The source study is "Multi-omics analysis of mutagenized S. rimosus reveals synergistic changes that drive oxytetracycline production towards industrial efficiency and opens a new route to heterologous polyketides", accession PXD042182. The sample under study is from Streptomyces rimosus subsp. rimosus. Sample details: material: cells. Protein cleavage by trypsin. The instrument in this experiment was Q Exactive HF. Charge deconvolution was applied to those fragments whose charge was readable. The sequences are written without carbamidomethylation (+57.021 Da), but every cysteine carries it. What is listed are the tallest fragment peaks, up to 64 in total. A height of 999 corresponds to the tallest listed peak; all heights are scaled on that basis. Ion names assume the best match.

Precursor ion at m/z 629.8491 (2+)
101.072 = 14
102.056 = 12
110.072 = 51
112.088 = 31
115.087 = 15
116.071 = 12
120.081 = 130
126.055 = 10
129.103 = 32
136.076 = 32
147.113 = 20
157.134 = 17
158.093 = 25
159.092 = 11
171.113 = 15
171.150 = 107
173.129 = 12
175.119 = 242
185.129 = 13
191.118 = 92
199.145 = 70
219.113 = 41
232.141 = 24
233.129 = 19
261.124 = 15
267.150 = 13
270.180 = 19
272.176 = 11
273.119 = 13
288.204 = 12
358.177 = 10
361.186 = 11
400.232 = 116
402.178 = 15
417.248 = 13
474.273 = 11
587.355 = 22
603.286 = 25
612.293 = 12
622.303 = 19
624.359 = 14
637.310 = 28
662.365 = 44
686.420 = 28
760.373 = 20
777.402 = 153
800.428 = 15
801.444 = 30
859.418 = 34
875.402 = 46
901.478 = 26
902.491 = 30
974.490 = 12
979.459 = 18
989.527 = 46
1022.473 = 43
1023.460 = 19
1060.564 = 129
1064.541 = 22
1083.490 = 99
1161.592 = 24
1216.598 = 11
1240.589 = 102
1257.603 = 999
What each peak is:
175.12	y1 +R
232.14	y2 +G
361.19	y3 +E
474.27	y4 +L
587.36	y5 +L
686.42	y6 +V
801.44	y7 +D
902.49	y8 +T
989.53	y9 +S
1060.56	y10 +A
199.15	b2 +VV
270.18	b3 +A
158.09	y1-17
171.15	a2
102.06	Imm-E
112.09	Imm-R-17
Possible sequences:
1. VVASTDVLLEGR (highly likely)
Theoretical neutral mass: 1257.6929 Da | Mass error: -7.3 ppm | Intensity explained: 25% | Bond coverage: 10 of 11 | Organism: Streptomyces rimosus